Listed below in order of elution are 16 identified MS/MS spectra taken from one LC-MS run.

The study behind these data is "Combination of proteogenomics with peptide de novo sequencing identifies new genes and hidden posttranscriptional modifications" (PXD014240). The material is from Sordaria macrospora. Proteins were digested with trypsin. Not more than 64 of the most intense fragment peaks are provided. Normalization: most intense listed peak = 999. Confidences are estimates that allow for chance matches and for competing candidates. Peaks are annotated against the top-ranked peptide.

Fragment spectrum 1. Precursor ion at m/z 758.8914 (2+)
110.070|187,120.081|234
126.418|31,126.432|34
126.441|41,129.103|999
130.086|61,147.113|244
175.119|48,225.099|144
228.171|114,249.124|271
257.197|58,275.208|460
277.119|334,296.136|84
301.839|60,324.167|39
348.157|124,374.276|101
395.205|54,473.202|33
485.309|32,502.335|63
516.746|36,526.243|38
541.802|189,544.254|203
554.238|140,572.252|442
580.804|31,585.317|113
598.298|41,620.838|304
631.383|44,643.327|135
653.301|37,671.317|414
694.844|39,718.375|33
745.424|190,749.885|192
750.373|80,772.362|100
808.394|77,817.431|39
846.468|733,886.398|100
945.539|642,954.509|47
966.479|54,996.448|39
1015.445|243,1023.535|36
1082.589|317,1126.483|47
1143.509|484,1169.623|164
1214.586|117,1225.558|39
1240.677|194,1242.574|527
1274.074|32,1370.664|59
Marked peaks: 147.113 is y1 | 275.208 is y2 | 374.276 is y3 | 502.335 is y4 | 631.383 is y5 | 745.424 is y6 | 846.468 is y7 | 945.539 is y8 | 1082.589 is y9 | 541.802 is y9++ | 1169.623 is y10 | 585.317 is y10++ | 1240.677 is y11 | 620.838 is y11++ | 277.119 is b2 | 348.157 is b3 | 572.252 is b5 | 671.317 is b6 | 772.362 is b7 | 886.398 is b8 | 1015.445 is b9 | 1143.509 is b10 | 1242.574 is b11 | 1370.664 is b12 | 129.103 is y1-H2O | 130.086 is y1-NH3 | 257.197 is y2-H2O | 485.309 is y4-NH3 | 554.238 is b5-H2O | 653.301 is b6-H2O | 1126.483 is b10-NH3 | 1225.558 is b11-NH3 | 249.124 is a2 | 544.254 is a5 | 1214.586 is a11 | 749.885 is p-H2O++ | 750.373 is p-NH3++ | 225.099 is SH internal | 228.171 is VK internal | 296.136 is ASH internal | 324.167 is SHV internal | 395.205 is ASHV internal | 473.202 is TNEQ internal | 110.070 is immonium H | 120.081 is immonium F
Proposed peptides:
1. FEASHVTNEQVKK (99%)
Intensity explained: 92% | Order not shown by the fragments: F1-E2

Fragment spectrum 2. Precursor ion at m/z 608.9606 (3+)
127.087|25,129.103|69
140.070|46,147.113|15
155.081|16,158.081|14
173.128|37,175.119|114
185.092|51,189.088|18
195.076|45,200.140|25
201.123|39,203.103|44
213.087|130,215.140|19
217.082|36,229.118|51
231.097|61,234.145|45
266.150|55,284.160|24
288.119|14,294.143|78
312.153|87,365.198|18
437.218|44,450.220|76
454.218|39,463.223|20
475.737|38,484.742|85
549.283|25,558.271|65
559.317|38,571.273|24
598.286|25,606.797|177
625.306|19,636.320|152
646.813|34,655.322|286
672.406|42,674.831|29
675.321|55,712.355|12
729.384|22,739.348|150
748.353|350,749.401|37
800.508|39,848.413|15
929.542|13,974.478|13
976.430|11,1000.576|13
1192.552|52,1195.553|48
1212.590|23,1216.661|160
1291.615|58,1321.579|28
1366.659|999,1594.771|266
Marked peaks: 175.119 is y1 | 729.384 is y5 | 365.198 is y5++ | 558.271 is y9++ | 1212.590 is y10 | 606.797 is y10++ | 655.322 is y11++ | 1366.659 is y12 | 748.353 is y13++ | 1594.771 is y14 | 848.413 is y15++ | 231.097 is b2 | 1195.553 is y10-NH3 | 598.286 is y10-NH3++ | 646.813 is y11-NH3++ | 674.831 is y12-H2O++ | 675.321 is y12-NH3++ | 739.348 is y13-H2O++ | 213.087 is b2-H2O | 312.153 is b3-H2O | 203.103 is a2 | 127.087 is GP-CO internal | 155.081 is GP internal | 173.128 is TV-CO internal | 201.123 is TV internal | 229.118 is VE internal
Proposed peptides:
1. ETVEGPPGAEENRFHR (99%)
Intensity explained: 67% | Order not shown by the fragments: G8-E11, N12-H15

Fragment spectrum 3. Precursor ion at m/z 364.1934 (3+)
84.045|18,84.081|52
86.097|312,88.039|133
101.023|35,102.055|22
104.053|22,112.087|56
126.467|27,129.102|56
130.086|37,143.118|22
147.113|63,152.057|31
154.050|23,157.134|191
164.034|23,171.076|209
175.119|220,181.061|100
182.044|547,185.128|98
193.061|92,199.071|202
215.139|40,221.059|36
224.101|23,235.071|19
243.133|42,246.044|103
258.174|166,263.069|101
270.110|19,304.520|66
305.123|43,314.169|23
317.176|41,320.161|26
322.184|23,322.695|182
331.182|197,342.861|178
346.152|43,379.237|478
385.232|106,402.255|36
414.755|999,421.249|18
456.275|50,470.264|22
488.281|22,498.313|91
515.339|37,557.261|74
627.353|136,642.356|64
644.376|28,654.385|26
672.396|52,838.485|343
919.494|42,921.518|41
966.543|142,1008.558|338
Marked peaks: 175.119 is y1 | 402.255 is y3 | 515.339 is y4 | 258.174 is y4++ | 322.695 is y5++ | 379.237 is y6++ | 414.755 is y7++ | 263.069 is b2 | 385.232 is y3-NH3 | 498.313 is y4-NH3 | 627.353 is y5-NH3 | 199.071 is b2-CH4SO | 270.110 is b3-CH4SO | 88.039 is a1 | 342.861 is p-CH4SO+++ | 157.134 is AL-CO internal | 185.128 is AL internal | 215.139 is LE-CO internal | 243.133 is LE internal | 314.169 is ALE internal | 84.045 is immonium E-H2O | 86.097 is immonium L/I | 102.055 is immonium E | 104.053 is immonium M | 112.087 is immonium R-NH3
Proposed peptides:
1. DM[+15.9949]ALELARR (99%)
Intensity explained: 55% | Order not shown by the fragments: D1-M2, A7-R8

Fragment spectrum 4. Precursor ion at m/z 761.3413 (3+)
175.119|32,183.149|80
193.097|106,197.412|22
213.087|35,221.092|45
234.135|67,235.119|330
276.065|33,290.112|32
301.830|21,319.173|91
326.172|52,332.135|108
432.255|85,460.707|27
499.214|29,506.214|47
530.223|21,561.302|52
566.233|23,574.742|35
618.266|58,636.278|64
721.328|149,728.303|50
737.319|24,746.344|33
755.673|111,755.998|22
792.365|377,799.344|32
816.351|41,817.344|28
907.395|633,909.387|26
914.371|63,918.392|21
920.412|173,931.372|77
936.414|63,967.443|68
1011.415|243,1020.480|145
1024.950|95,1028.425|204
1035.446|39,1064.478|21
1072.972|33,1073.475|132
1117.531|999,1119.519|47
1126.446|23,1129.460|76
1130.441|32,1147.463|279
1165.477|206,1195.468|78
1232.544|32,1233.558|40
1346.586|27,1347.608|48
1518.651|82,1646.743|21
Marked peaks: 175.119 is y1 | 319.173 is y3 | 432.255 is y4 | 561.302 is y5 | 721.328 is y6 | 792.365 is y7 | 907.395 is y8 | 1020.480 is y9 | 1117.531 is y10 | 1232.544 is y11 | 1346.586 is y12 | 1518.651 is y14 | 1646.743 is y15 | 1072.972 is y21++ | 235.119 is b2 | 636.278 is b7 | 936.414 is b10 | 1165.477 is b12 | 1064.478 is y21-NH3++ | 332.135 is b3-H2O | 618.266 is b7-H2O | 1147.463 is b12-H2O | 574.742 is b12-NH3++ | 737.319 is b15-NH3++ | 755.673 is p-NH3+++ | 213.087 is PD internal | 326.172 is DPI internal | 499.214 is PDTGGA internal | 1233.558 is y11 isotope
Proposed peptides:
1. HPDTGGAKGDNDPIDAC[+57.0215]EIGSR (99%)
Intensity explained: 66% | Order not shown by the fragments: D3-A7, G9-D10, G20-S21

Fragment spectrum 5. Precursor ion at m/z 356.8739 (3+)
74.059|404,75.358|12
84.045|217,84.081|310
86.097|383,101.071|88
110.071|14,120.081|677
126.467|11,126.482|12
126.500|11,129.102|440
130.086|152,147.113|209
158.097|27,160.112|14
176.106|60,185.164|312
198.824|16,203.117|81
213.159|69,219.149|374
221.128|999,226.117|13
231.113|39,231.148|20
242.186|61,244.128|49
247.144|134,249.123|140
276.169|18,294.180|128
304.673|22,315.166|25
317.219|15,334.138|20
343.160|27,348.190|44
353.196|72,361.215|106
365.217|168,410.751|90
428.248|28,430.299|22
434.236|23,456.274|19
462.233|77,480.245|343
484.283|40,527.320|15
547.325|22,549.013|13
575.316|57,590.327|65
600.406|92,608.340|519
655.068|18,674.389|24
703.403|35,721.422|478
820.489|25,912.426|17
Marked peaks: 147.113 is y1 | 74.059 is y1++ | 294.180 is y2 | 365.217 is y3 | 480.245 is y4 | 608.340 is y5 | 304.673 is y5++ | 721.422 is y6 | 361.215 is y6++ | 820.489 is y7 | 410.751 is y7++ | 484.283 is y8++ | 249.123 is b2 | 348.190 is b3 | 129.102 is y1-H2O | 130.086 is y1-NH3 | 276.169 is y2-H2O | 462.233 is y4-H2O | 590.327 is y5-H2O | 231.113 is b2-H2O | 221.128 is a2 | 185.164 is VL-CO internal | 213.159 is VL internal | 219.149 is FV-CO internal | 242.186 is LK internal | 244.128 is KD internal | 247.144 is FV internal | 315.166 is KDA internal | 334.138 is DAF internal | 428.248 is LKDA internal | 84.081 is immonium K-NH3 | 86.097 is immonium L/I | 120.081 is immonium F
Proposed peptides:
1. TFVLKDAFK (99%)
Intensity explained: 87% | Order not shown by the fragments: none

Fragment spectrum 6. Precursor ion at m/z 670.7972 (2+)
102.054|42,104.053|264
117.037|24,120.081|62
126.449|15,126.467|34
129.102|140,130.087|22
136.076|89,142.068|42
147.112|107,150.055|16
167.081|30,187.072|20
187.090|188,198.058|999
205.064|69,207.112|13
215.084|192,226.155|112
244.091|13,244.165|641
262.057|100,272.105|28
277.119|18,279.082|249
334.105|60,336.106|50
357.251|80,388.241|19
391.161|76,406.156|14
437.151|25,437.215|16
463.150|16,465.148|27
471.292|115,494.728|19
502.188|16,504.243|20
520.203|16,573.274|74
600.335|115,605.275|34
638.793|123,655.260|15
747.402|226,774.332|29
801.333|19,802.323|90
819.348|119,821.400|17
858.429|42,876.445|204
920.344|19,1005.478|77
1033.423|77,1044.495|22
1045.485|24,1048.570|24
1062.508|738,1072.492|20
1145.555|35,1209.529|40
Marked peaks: 147.112 is y1 | 244.165 is y2 | 357.251 is y3 | 471.292 is y4 | 600.335 is y5 | 747.402 is y6 | 876.445 is y7 | 1062.508 is y9 | 605.275 is y10++ | 279.082 is b2 | 336.106 is b3 | 465.148 is b4 | 129.102 is y1-H2O | 130.087 is y1-NH3 | 226.155 is y2-H2O | 858.429 is y7-H2O | 1044.495 is y9-H2O | 1045.485 is y9-NH3 | 573.274 is y10-CH4SO++ | 215.084 is b2-CH4SO | 272.105 is b3-CH4SO | 920.344 is b8-CH4SO | 1033.423 is b9-CH4SO | 437.151 is a4 | 638.793 is p-CH4SO++ | 187.072 is GE internal | 205.064 is M[+15.9949]G internal | 244.091 is EN internal | 277.119 is EF internal | 334.105 is M[+15.9949]GE internal | 391.161 is FEN internal | 463.150 is M[+15.9949]GEE internal | 504.243 is FENL internal | 520.203 is EFEN internal | 102.054 is immonium E | 104.053 is immonium M | 120.081 is immonium F
Proposed peptides:
1. MM[+15.9949]GEEFENLPK (98%)
Intensity explained: 66% | Order not shown by the fragments: none

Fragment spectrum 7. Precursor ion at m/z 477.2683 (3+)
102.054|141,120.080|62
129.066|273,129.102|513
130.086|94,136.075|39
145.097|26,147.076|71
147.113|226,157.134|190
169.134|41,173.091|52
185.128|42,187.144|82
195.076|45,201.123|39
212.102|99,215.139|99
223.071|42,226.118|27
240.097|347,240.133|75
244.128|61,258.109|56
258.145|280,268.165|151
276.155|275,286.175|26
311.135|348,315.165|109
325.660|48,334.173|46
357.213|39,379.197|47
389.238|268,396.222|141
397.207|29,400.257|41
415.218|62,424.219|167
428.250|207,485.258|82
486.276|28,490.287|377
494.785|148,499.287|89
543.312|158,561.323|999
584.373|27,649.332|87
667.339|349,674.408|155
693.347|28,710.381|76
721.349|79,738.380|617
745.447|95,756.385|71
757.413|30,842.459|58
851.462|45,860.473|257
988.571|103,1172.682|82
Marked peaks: 147.113 is y1 | 276.155 is y2 | 389.238 is y3 | 490.287 is y4 | 561.323 is y5 | 674.408 is y6 | 745.447 is y7 | 860.473 is y8 | 988.571 is y9 | 494.785 is y9++ | 1172.682 is y11 | 258.109 is b2 | 756.385 is b7 | 129.102 is y1-H2O | 130.086 is y1-NH3 | 258.145 is y2-H2O | 543.312 is y5-H2O | 842.459 is y8-H2O | 486.276 is y9-NH3++ | 240.097 is b2-H2O | 311.135 is b3-H2O | 424.219 is b4-H2O | 667.339 is b6-H2O | 334.173 is b6-H2O++ | 738.380 is b7-H2O | 851.462 is b8-H2O | 102.054 is a1 | 145.097 is AT-CO internal | 157.134 is AI-CO internal | 173.091 is AT internal | 185.128 is AI internal | 187.144 is TL-CO internal | 215.139 is TL internal | 244.128 is KD internal | 268.165 is IAT-H2O internal | 286.175 is IAT internal | 315.165 is KDA internal | 357.213 is IKD internal | 415.218 is ATLE internal | 428.250 is AIKD internal
Proposed peptides:
1. EQAIKDAIATLEK (99%)
Intensity explained: 82% | Order not shown by the fragments: E1-Q2, A3-I4

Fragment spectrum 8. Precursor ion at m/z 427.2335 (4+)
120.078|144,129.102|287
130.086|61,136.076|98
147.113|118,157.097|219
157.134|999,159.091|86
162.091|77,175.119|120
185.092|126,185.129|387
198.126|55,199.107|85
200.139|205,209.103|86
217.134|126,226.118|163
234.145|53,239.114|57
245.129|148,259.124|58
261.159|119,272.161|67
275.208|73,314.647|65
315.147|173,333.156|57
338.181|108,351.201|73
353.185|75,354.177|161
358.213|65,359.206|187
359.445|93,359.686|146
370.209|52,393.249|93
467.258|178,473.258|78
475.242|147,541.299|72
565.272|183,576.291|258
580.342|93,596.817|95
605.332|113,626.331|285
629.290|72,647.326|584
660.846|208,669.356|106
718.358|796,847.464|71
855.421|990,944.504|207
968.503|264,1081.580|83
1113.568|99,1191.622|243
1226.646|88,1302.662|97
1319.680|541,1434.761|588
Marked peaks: 175.119 is y1 | 338.181 is y2 | 475.242 is y3 | 576.291 is y4 | 647.326 is y5 | 718.358 is y6 | 359.686 is y6++ | 855.421 is y7 | 968.503 is y8 | 1081.580 is y9 | 541.299 is y9++ | 605.332 is y10++ | 669.356 is y11++ | 1434.761 is y12 | 359.445 is y12++++ | 185.129 is b2 | 272.161 is b3 | 596.817 is y10-NH3++ | 1319.680 is y11-H2O | 660.846 is y11-NH3++ | 351.201 is b4-H2O | 157.134 is a2 | 157.097 is SP-CO internal | 185.092 is SP internal | 198.126 is PQ-CO internal | 209.103 is HA internal | 226.118 is PQ internal | 239.114 is TH internal | 354.177 is PQQ internal | 370.209 is QQL internal | 467.258 is PQQL internal | 580.342 is PQQLI internal | 136.076 is immonium Y
Proposed peptides:
1. ALSPQQLIHAATHYR (99%)
Intensity explained: 68% | Order not shown by the fragments: A1-L2

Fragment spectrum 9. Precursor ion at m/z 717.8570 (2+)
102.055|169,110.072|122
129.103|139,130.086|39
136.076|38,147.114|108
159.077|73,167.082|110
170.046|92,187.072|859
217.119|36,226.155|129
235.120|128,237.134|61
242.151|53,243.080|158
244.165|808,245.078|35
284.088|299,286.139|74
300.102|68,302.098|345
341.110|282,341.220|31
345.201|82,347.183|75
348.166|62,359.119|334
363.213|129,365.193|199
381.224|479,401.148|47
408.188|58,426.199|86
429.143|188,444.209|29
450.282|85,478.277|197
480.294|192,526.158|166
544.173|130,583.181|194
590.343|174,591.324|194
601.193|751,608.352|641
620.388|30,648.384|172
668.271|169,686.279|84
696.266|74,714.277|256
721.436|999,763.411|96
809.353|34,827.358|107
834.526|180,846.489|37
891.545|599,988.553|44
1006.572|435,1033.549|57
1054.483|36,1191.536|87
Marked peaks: 147.114 is y1 | 244.165 is y2 | 381.224 is y3 | 480.294 is y4 | 608.352 is y5 | 721.436 is y6 | 834.526 is y7 | 891.545 is y8 | 1006.572 is y9 | 243.080 is b2 | 300.102 is b3 | 429.143 is b4 | 544.173 is b5 | 601.193 is b6 | 714.277 is b7 | 827.358 is b8 | 1054.483 is b10 | 1191.536 is b11 | 129.103 is y1-H2O | 130.086 is y1-NH3 | 226.155 is y2-H2O | 363.213 is y3-H2O | 591.324 is y5-NH3 | 988.553 is y9-H2O | 526.158 is b5-H2O | 583.181 is b6-H2O | 696.266 is b7-H2O | 809.353 is b8-H2O | 401.148 is a4 | 686.279 is a7 | 159.077 is GE-CO internal | 187.072 is GE internal | 235.120 is HP internal | 237.134 is VH internal | 242.151 is IQ internal | 245.078 is ED internal | 284.088 is GED-H2O internal | 286.139 is DGL internal | 302.098 is GED internal | 341.220 is IQV internal | 359.119 is GEDG internal | 365.193 is QVH internal | 478.277 is IQVH internal | 102.055 is immonium E | 110.072 is immonium H
Proposed peptides:
1. [-17.0265]-QMGEDGLIQVHPK (99%)
Intensity explained: 86% | Order not shown by the fragments: Q1-M2

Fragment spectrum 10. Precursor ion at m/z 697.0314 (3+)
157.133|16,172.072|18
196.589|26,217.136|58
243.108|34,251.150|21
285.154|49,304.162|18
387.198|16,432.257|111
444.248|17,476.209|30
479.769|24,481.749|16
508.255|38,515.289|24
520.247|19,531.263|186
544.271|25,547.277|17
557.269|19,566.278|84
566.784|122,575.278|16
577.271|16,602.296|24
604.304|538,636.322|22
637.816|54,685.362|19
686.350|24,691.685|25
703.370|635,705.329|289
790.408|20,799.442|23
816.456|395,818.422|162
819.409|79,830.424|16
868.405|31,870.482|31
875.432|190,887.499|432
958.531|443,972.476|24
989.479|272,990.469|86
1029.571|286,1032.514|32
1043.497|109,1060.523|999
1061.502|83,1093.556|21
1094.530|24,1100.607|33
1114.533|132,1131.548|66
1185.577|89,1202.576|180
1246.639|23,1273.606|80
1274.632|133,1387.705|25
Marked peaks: 432.257 is y3 | 547.277 is y4 | 604.304 is y5 | 703.370 is y6 | 816.456 is y7 | 887.499 is y8 | 444.248 is y8++ | 958.531 is y9 | 479.769 is y9++ | 1029.571 is y10 | 515.289 is y10++ | 1100.607 is y11 | 520.247 is b4 | 577.271 is b5 | 705.329 is b6 | 818.422 is b7 | 875.432 is b8 | 989.479 is b9 | 1060.523 is b10 | 1131.548 is b11 | 566.278 is b11++ | 1202.576 is b12 | 1273.606 is b13 | 685.362 is y6-H2O | 686.350 is y6-NH3 | 799.442 is y7-NH3 | 870.482 is y8-NH3 | 1043.497 is b10-NH3 | 1114.533 is b11-NH3 | 557.269 is b11-H2O++ | 1185.577 is b12-NH3 | 1032.514 is a10 | 172.072 is GN internal | 243.108 is GNA internal | 285.154 is LGN internal
Proposed peptides:
1. DRFTGQLGNAAAALVGDREK (98%)
Intensity explained: 82% | Order not shown by the fragments: D1-T4, R18-K20

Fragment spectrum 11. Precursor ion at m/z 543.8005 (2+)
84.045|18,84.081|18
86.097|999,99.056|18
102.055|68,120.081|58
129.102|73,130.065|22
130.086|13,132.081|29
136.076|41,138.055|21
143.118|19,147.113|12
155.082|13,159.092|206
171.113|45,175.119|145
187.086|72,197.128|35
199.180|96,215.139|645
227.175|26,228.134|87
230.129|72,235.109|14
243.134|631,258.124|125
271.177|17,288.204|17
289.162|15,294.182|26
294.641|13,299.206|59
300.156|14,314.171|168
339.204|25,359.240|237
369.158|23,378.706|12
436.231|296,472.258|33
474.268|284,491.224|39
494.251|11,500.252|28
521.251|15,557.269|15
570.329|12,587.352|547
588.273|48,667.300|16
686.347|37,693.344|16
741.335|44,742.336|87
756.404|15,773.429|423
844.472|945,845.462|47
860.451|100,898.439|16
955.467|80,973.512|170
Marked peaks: 175.119 is y1 | 288.204 is y2 | 359.240 is y3 | 474.268 is y4 | 587.352 is y5 | 294.182 is y5++ | 773.429 is y6 | 844.472 is y7 | 973.512 is y8 | 243.134 is b2 | 314.171 is b3 | 500.252 is b4 | 271.177 is y2-NH3 | 570.329 is y5-NH3 | 756.404 is y6-NH3 | 378.706 is y6-NH3++ | 215.139 is a2 | 472.258 is a4 | 230.129 is AW-CO internal | 258.124 is AW internal | 300.156 is IDA internal | 84.045 is immonium E-H2O | 86.097 is immonium L/I | 102.055 is immonium E | 159.092 is immonium W
Proposed peptides:
1. LEAWIDAIR (99%)
Intensity explained: 77% | Order not shown by the fragments: none

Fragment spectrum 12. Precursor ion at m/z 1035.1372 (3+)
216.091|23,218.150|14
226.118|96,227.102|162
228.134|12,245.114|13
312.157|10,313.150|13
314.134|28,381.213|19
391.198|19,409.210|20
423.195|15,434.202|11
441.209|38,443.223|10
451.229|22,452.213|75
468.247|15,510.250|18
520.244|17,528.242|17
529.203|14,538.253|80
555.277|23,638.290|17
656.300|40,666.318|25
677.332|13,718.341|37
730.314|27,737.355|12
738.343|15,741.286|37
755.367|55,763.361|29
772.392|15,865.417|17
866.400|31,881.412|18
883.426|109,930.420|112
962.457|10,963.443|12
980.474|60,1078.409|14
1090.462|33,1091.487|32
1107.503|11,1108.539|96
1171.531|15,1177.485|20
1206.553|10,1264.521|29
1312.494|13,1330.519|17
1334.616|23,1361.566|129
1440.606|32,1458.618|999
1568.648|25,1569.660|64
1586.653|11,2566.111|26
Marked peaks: 218.150 is y2 | 381.213 is y3 | 468.247 is y4 | 555.277 is y5 | 718.341 is y6 | 930.420 is y8 | 1090.462 is y9 | 1177.485 is y10 | 1264.521 is y11 | 1361.566 is y12 | 1458.618 is y13 | 312.157 is b3 | 409.210 is b4 | 538.253 is b5 | 763.361 is b7 | 1440.606 is y13-H2O | 1568.648 is y14-H2O | 1569.660 is y14-NH3 | 391.198 is b4-H2O | 520.244 is b5-H2O | 226.118 is PQ internal | 227.102 is PE internal | 228.134 is QV internal | 313.150 is PQS internal | 314.134 is SPE internal | 441.209 is QPQS internal | 443.223 is QSQV internal | 451.229 is PQPQ internal | 452.213 is PEPQ internal | 528.242 is PQSQS internal | 656.300 is PQSQSQ internal | 666.318 is PQPQSQ internal
Proposed peptides:
1. [-17.0265]-QLSPEPQPQSQSQVQPPSSC[+57.0215]PDYSSYAK (99%)
Intensity explained: 74% | Order not shown by the fragments: Q1-S3, P6-Q7, P8-Q15, P21-D22, A27-K28

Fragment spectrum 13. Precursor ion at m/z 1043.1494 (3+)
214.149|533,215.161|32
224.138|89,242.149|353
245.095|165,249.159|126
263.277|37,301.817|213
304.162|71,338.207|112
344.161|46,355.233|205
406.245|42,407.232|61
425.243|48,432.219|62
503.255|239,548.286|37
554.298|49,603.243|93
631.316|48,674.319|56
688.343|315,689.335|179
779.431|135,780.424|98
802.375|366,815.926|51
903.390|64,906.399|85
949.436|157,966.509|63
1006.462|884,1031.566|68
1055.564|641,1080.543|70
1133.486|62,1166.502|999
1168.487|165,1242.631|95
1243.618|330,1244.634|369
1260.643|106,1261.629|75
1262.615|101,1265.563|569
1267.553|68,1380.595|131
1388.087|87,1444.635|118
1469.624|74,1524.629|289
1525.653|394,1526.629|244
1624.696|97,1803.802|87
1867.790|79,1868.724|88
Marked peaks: 304.162 is y2 | 432.219 is y3 | 503.255 is y4 | 631.316 is y5 | 688.343 is y6 | 802.375 is y7 | 949.436 is y8 | 1006.462 is y9 | 1166.502 is y10 | 1265.563 is y11 | 1380.595 is y12 | 1524.629 is y14 | 1867.790 is y17 | 242.149 is b2 | 355.233 is b3 | 1260.643 is b11 | 1803.802 is y17-CH4SO | 224.138 is b2-H2O | 338.207 is b3-NH3 | 425.243 is b4-NH3 | 966.509 is b9-NH3 | 1080.543 is b10-NH3 | 1242.631 is b11-H2O | 1243.618 is b11-NH3 | 245.095 is PM[+15.9949] internal | 344.161 is PM[+15.9949]V internal | 603.243 is PM[+15.9949]VGSD internal
Proposed peptides:
1. QLLSFSAVHNYPM[+15.9949]VGSDVC[+57.0215]GFNGQAQER (99%)
Intensity explained: 58% | Order not shown by the fragments: Q1-L2, S4-Y11, P12-V14, G15-S16, E27-R28

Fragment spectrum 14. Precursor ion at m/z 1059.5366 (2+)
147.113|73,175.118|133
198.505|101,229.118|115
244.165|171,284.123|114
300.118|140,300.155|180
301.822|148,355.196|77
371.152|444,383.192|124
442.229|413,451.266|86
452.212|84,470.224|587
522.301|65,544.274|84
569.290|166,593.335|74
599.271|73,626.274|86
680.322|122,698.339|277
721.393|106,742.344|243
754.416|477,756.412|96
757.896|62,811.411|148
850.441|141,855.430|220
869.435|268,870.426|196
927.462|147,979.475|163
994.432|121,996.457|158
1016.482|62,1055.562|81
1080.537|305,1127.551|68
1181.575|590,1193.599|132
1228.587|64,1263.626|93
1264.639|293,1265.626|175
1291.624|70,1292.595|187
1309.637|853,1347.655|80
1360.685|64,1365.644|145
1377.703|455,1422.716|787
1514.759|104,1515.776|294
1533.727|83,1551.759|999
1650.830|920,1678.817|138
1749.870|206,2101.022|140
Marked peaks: 147.113 is y1 | 544.274 is y4 | 754.416 is y6 | 1263.626 is y11 | 229.118 is b2 | 300.155 is b3 | 442.229 is b5 | 742.344 is b7 | 855.430 is b8
Proposed peptides:
1. DLAAAYHLAAETHPLSFYK (90%)
Intensity explained: 14% | Order not shown by the fragments: D1-L2, Y6-H7, A9-H13, P14-L15, S16-Y18
Likely interfering peptide: SPDAVVEIQTTEEQAALYR [z=2] - 175.118 is y1 | 300.118 is b3 | 371.152 is b4 | 451.266 is y3 | 470.224 is b5 | 522.301 is y4 | 569.290 is b6 | 593.335 is y5 | 721.393 is y6 | 850.441 is y7 | 979.475 is y8 | 1181.575 is y10 | 1309.637 is y11 | 1422.716 is y12 | 1551.759 is y13 | 1650.830 is y14

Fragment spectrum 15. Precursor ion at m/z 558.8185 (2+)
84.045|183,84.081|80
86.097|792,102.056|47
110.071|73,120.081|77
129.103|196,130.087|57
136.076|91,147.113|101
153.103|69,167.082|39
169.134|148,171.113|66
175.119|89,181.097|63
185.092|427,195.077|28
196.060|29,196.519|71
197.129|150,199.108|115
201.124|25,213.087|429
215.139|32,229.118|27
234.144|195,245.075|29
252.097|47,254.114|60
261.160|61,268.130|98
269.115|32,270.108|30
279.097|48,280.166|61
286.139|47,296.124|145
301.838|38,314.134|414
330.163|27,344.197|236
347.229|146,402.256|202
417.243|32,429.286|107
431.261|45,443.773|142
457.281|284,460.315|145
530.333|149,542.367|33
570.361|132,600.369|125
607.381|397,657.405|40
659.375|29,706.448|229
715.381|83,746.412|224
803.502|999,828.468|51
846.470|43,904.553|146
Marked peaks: 147.113 is y1 | 234.144 is y2 | 347.229 is y3 | 460.315 is y4 | 607.381 is y5 | 706.448 is y6 | 803.502 is y7 | 402.256 is y7++ | 904.553 is y8 | 213.087 is b2 | 314.134 is b3 | 129.103 is y1-H2O | 130.087 is y1-NH3 | 443.773 is y8-H2O++ | 195.077 is b2-H2O | 296.124 is b3-H2O | 185.092 is a2 | 286.139 is a3 | 169.134 is PV-CO internal | 171.113 is PT-CO internal | 181.097 is PT-H2O internal | 197.129 is PV internal | 199.108 is PT internal | 201.124 is LS internal | 261.160 is FL internal | 344.197 is PVF internal | 457.281 is PVFL internal | 570.361 is PVFLL internal | 84.081 is immonium K-NH3 | 86.097 is immonium L/I | 120.081 is immonium F
Proposed peptides:
1. DPTPVFLLSK (99%)
Intensity explained: 75% | Order not shown by the fragments: D1-P2

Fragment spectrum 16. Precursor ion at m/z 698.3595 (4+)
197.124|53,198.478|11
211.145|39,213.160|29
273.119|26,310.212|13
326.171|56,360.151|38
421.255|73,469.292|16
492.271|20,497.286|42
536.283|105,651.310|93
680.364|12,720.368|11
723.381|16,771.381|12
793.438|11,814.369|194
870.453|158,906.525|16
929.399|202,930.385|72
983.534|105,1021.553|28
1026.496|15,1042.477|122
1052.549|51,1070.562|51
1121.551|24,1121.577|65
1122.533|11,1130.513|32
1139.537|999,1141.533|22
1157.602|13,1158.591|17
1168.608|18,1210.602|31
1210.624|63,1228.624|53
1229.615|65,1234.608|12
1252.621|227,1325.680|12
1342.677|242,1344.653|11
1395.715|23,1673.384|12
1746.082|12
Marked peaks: 421.255 is y3 | 536.283 is y4 | 651.310 is y5 | 814.369 is y6 | 929.399 is y7 | 1042.477 is y8 | 1139.537 is y9 | 1252.621 is y10 | 213.160 is b2 | 497.286 is b4 | 723.381 is b6 | 870.453 is b7 | 983.534 is b8 | 492.271 is b8++ | 1070.562 is b9 | 1157.602 is b10 | 1342.677 is b12 | 720.368 is b13++ | 1234.608 is y10-H2O | 1052.549 is b9-H2O | 1210.624 is b11-H2O | 469.292 is a4 | 1395.715 is p++ | 211.145 is LP internal | 273.119 is SAN internal | 310.212 is PVL internal | 326.171 is PLD internal | 360.151 is SSAN internal
Proposed peptides:
1. IVFHPEFLSSANPVLPLDYDDFVR (99%)
Intensity explained: 83% | Order not shown by the fragments: I1-V2, F3-H4, P5-E6, A11-N12, F22-R24